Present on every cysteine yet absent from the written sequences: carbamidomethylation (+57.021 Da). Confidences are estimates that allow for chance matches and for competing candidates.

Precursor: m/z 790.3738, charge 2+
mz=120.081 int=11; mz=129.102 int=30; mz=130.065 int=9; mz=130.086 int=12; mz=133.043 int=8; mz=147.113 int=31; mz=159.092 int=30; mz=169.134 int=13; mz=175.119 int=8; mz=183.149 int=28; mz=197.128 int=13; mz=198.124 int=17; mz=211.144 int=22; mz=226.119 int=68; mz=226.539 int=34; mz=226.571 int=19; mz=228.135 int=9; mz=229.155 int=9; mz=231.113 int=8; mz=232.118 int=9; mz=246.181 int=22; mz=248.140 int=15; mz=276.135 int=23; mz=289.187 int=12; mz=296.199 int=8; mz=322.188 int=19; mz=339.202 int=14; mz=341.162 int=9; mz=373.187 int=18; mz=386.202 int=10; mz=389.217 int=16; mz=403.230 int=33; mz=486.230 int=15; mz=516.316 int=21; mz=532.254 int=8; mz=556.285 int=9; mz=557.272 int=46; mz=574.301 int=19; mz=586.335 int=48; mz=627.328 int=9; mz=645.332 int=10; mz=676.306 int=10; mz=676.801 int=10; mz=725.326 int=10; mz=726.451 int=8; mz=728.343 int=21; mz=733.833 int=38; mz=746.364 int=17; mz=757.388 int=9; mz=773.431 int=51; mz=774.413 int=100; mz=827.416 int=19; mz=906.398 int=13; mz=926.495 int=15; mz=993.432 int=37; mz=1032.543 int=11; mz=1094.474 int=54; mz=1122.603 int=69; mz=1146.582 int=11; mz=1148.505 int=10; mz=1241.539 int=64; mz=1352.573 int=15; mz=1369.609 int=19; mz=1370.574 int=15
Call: LPQFTSCCPGWVK (99%)
Molecular formula: C71H106N18O19S2
Calculated mass: 1578.7323 Da
Share of listed intensity explained: 40%
Protein: 4Fe-4S dicluster domain-containing protein (CBS1_01710, A0ABX5QQC3)
Protein positions: 289-301
Species: Fervidobacterium changbaicum
Explained peaks: 147.11 (y1), 246.18 (y2), 586.34 (y5), 746.36 (y6), 906.40 (y7), 993.43 (y8), 1094.47 (y9), 1241.54 (y10), 1369.61 (y11), 733.83 (y12 2+), 211.14 (b2), 339.20 (b3), 129.10 (y1-H2O), 130.09 (y1-NH3), 229.16 (y2-NH3), 1352.57 (y11-NH3), 676.31 (y11-H2O 2+), 183.15 (a2), 341.16 (PGW internal), 373.19 (PQF internal), 120.08 (imm. F), 133.04 (imm. C(cam)), 159.09 (imm. W)

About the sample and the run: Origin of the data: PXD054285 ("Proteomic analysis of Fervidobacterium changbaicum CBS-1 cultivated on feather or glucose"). Sample origin: Fervidobacterium changbaicum. Conditions of this sample: strain: CBS-1; genome: CP026721. Digestion protease: trypsin. Instrument for these spectra: Orbitrap Exploris 480.